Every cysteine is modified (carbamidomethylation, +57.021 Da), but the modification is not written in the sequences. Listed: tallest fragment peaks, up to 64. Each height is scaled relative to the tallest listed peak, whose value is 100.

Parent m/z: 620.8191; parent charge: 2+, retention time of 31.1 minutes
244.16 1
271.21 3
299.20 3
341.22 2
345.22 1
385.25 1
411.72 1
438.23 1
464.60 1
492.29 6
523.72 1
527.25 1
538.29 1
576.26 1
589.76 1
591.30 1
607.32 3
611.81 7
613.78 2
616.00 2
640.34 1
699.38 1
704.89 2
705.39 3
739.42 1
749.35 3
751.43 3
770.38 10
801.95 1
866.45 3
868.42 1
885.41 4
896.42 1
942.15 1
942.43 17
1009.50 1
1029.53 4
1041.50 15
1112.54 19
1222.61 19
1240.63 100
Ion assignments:
345.22: y3
492.29: y4
607.32: y5
770.38: y6
885.41: y7
942.43: y8
1041.50: y9
1112.54: y10
299.20: b3
749.35: b7
896.42: b8
1009.50: b9
271.21: a3
868.42: a8
611.81: p-H2O++
1240.63: p
Candidate: KAVGDYDFLGR [0.99]
Modifications: none; Elemental formula: C56H85N15O17; Calculated monoisotopic mass: 1239.6248 Da; Matched intensity: 77%; Backbone bonds with an ion: 9 of 10; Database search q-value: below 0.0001; Observed mass: 1239.624 Da; Order not fixed by the main ion series: G10-R11

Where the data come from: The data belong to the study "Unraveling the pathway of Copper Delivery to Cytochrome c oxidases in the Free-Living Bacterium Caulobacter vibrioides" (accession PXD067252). Organism(s): Caulobacter vibrioides NA1000. Sample conditions: strain: NA1000; material: whole cells. Peptides were produced with trypsin as the protease. Acquisition was done on timsTOF Pro.